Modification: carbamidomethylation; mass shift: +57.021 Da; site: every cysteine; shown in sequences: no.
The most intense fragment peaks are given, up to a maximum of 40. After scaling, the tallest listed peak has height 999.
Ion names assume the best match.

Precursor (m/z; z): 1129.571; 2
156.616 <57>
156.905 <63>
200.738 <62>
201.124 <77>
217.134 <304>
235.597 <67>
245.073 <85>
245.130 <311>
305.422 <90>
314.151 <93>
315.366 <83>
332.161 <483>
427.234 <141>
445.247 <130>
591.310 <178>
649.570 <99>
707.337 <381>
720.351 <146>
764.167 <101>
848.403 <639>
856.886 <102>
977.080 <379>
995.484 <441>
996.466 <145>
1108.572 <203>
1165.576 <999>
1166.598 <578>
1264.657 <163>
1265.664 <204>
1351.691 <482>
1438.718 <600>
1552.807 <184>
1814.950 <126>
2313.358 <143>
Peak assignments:
591.310: y5
720.351: y6
848.403: y8
995.484: y9
1108.572: y10
1165.576: y11
1264.657: y12
1351.691: y13
1438.718: y14
245.130: b2
332.161: b3
445.247: b4
707.337: b6
314.151: b3-H2O
427.234: b4-H2O
217.134: a2
201.124: SL internal
1265.664: y12 13C
Hits:
1. PFSLFDLSSVGLFGAETQQSK | confident, 99%
Modified residues: none
Molecular formula: C103H156N24O33
Explained intensity: 72%
Cleavages seen: 13 of 20
Protein's organism: Homo sapiens
Observed mass: 2257.127 Da
Order taken from the database: P1-F2, F5-D6, G14-A15, T17-K21

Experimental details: Sample species: Homo sapiens. Conditions of this sample: run type: fraction series; strain: Hep3B; material: cells; health: hepatocellular carcinoma; method: Q Exactive, data-dependent LC-MS/MS; fraction: fraction 21. Ions fragmented via HCD.